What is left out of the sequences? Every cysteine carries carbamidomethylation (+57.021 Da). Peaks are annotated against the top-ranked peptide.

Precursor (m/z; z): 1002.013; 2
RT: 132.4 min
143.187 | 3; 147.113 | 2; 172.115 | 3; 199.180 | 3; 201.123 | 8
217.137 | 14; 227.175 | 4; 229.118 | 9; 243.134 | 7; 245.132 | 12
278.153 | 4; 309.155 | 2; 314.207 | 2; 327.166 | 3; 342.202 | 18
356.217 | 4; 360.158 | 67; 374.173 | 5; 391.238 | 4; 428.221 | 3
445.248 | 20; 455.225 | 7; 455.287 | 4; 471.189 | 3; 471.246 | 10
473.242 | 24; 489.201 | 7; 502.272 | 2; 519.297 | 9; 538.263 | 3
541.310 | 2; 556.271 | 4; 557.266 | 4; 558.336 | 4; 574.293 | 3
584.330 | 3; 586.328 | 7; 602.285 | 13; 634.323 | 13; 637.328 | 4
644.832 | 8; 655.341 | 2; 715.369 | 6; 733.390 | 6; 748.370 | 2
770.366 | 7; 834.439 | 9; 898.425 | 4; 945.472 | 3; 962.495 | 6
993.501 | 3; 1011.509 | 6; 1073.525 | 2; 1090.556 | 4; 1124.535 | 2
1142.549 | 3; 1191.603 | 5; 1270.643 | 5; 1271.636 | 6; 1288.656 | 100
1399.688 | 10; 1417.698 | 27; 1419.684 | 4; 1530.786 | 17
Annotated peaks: 147.113 = y1 +K, 278.153 = y2 +M, 391.238 = y3 +L, 519.297 = y4 +Q, 634.323 = y5 +D, 733.390 = y6 +V, 834.439 = y7 +T, 962.495 = y8 +Q, 1090.556 = y9 +Q, 1191.603 = y10 +T, 1288.656 = y11 +P, 644.832 = y11++, 1417.698 = y12 +E, 1530.786 = y13 +L, 245.132 = b2 +ML, 360.158 = b3 +D, 473.242 = b4 +I, 586.328 = b5 +L, 715.369 = b6 +E, 1270.643 = b11, 502.272 = y4-NH3, 945.472 = y8-NH3, 1073.525 = y9-NH3, 1271.636 = y11-NH3, 1399.688 = y12-H2O, 217.137 = a2, 445.248 = a4, 558.336 = a5, 993.501 = precursor-NH3++, 199.180 = internal IL-CO, 201.123 = internal TV, 227.175 = internal IL, 229.118 = internal LD, 243.134 = internal LE, 309.155 = internal PTQ-H2O, 327.166 = internal PTQ, 342.202 = internal LDI, 356.217 = internal ILE, 455.225 = internal PTQQ, 455.287 = internal LDIL, 471.246 = internal DILE, 556.271 = internal PTQQT, 655.341 = internal PTQQTV
Sequence: MLDILEPTQQTVDQLMK (0.99)
Modified residues: none | Elemental formula: C86H147N21O29S2 | Explained intensity: 85% | Bonds covered: 15 of 16 | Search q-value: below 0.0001 | Source protein: Small ribosomal subunit protein uS10 (rpsJ, Q6MJ14) | Organism: Bdellovibrio bacteriovorus | Measured neutral mass: 2002.011 Da

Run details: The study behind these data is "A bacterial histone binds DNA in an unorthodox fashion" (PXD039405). Digest: trypsin. The spectra were recorded with HCD fragmentation.